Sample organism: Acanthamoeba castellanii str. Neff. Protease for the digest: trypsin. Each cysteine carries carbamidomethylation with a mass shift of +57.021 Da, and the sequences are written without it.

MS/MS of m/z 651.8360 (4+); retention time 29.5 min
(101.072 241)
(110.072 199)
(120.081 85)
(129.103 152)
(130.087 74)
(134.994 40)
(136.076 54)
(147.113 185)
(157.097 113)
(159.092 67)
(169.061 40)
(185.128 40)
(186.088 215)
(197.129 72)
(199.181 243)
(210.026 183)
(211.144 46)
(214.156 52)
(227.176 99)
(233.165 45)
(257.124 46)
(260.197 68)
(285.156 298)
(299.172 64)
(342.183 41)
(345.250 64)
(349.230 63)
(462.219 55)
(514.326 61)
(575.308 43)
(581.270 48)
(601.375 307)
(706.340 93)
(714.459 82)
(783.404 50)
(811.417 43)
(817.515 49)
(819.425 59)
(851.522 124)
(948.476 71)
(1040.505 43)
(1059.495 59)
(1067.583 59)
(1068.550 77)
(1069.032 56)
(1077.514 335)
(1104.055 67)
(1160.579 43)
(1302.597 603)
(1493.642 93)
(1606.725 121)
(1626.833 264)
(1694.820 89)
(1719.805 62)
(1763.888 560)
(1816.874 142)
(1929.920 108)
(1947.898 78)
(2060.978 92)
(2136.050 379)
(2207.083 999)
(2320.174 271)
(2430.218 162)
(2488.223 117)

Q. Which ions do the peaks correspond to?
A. 147.113 -> y1 +K, 260.197 -> y2 +I, 601.375 -> y5 +PLM, 714.459 -> y6 +L, 851.522 -> y7 +H, 1067.583 -> y9 +SE, 1626.833 -> y14, 1763.888 -> y15 +H, 2136.050 -> y19, 2207.083 -> y20 +A, 1104.055 -> y20 2+, 2320.174 -> y21 +I, 1160.579 -> y21 2+, 157.097 -> b2 +VG, 285.156 -> b3 +Q, 130.087 -> y1-NH3, 2430.218 -> y22-H2O, 2488.223 -> y23-NH3, 129.103 -> a2, 185.128 -> IA internal, 186.088 -> GQ internal, 211.144 -> LP internal, 299.172 -> GQI internal, 342.183 -> PLM internal, 101.072 -> Q immonium, 110.072 -> H immonium, 159.092 -> W immonium

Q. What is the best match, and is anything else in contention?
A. VGQIAGDSIHGTWNTSEHLPLMIK
Probability: 99%

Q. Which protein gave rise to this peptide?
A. NADbinding domain 4 domain containing protein (ACA1_115880, L8H4L6), residues 844 to 867.